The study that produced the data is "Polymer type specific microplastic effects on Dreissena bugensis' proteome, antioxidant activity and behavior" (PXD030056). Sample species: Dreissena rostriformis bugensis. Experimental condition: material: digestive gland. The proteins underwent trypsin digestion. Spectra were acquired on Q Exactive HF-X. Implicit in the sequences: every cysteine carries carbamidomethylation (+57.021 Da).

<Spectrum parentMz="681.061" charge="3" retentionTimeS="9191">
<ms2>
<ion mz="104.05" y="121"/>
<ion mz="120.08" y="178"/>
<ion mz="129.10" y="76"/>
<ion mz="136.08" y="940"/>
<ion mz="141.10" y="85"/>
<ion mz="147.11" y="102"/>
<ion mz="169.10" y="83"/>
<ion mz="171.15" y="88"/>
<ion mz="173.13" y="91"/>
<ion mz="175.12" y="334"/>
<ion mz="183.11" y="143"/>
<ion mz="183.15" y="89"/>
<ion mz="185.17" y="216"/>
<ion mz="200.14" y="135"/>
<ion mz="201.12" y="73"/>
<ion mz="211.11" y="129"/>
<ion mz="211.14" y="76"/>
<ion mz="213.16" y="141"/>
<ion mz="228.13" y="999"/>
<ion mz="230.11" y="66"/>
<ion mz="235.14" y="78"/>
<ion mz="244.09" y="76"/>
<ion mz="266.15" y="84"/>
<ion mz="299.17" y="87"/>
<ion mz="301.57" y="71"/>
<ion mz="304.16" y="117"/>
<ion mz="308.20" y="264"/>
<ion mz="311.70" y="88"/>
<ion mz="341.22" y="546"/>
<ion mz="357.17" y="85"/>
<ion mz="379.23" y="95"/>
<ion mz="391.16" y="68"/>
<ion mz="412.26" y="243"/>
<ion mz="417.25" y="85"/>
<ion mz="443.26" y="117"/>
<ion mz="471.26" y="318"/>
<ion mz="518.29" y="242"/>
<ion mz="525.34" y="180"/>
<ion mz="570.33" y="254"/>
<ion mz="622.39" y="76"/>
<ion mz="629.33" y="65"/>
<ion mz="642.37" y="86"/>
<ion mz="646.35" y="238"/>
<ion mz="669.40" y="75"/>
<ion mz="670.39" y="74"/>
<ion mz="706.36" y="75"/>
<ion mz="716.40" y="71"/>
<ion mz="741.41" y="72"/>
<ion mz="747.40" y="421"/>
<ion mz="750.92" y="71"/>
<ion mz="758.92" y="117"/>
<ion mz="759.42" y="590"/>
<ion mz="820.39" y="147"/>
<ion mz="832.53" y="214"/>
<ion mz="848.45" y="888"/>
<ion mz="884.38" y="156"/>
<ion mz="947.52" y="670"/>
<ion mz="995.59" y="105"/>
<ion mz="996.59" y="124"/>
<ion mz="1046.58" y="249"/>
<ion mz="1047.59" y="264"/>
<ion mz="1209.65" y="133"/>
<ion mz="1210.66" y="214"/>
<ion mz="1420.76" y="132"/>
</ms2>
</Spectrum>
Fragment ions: 136.08 [imm. Y]; 141.10 [internal AP-CO]; 169.10 [internal AP]; 173.13 [internal VT-CO]; 175.12 [y1]; 183.11 [internal VT-H2O]; 183.15 [internal PL-CO]; 200.14 [a2]; 201.12 [internal VT]; 211.11 [b2-NH3]; 211.14 [internal PL]; 228.13 [b2]; 230.11 [internal TQ]; 266.15 [internal APP]; 304.16 [y2]; 308.20 [internal PPL]; 341.22 [b3]; 379.23 [internal IAPP]; 412.26 [internal NLIA]; 417.25 [y3]; 471.26 [internal PPLY]; 518.29 [y4]; 525.34 [b5]; 570.33 [internal PPLYV]; 622.39 [b6]; 629.33 [y5-NH3]; 646.35 [y5]; 669.40 [internal PPLYVV]; 747.40 [y6]; 758.92 [y13(2+)]; 832.53 [b8]; 848.45 [y7]; 947.52 [y8]; 995.59 [b9]; 996.59 [b9 M+1]; 1046.58 [y9]; 1047.59 [y9 M+1]; 1209.65 [y10]
Assignment: INLIAPPLYVVTTQTLER
Certainty: 0.99
Molecular formula: C94H157N23O27; Calculated mass: 2040.1619 Da; Protein: Eukaryotic translation initiation factor 2 subunit 1 (DPMN_091790, A0A9D4R116); Residues: 145-162; Observed mass: 2040.161 Da; Order not shown by the fragments: I1-N2, I4-A5, P7-L8